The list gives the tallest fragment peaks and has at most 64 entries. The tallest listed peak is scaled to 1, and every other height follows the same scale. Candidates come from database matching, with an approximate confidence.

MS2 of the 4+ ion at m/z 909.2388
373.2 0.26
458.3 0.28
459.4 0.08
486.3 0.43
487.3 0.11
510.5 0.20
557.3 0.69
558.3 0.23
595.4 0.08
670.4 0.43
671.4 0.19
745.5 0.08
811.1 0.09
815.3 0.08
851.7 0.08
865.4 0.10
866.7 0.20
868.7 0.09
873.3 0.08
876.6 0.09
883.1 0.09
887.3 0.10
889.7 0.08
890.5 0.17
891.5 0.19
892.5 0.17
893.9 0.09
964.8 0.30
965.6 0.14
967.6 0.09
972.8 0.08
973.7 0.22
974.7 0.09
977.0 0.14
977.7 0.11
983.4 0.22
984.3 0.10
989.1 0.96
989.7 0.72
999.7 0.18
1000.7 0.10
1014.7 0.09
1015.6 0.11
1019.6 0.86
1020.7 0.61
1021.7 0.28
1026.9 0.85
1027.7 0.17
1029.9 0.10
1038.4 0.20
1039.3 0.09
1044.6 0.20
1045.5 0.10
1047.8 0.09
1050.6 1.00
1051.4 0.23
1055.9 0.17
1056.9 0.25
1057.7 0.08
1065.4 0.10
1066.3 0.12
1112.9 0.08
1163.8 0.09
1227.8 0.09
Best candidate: [Gln->pyro-Glu]-QFNIALPAQTLETLIPHVQVTSTEPDLVSFLTK, 90%
PTMs: cyclisation to pyroglutamate on the N-terminus; Calculated monoisotopic mass: 3632.9342 Da; Intensity explained: 53%; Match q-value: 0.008; Precursor neutral mass: 3632.926 Da; Order taken from the database: Q1-N3, P7-L11, E12-T13, P16-E24, P25-V28, S29-K33
Peak assignments: y5 595.4, y9 1019.6, y9++ 510.5, y18++ 999.7, y20++ 1112.9, y22++ 1227.8, y27+++ 989.1, y28+++ 1026.9, y29+++ 1050.6, b3 373.2, b4 486.3, b5 557.3, b6 670.4, a4 458.3, b4 iso1 487.3, b5 iso1 558.3, b6 iso1 671.4, y9 iso1 1020.7

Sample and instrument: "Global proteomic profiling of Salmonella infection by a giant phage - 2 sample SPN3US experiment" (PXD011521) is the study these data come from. Peptides were generated by digestion with trypsin. Run on LTQ Orbitrap Velos. Fragment masses are of low resolution, good to about 0.5 m/z.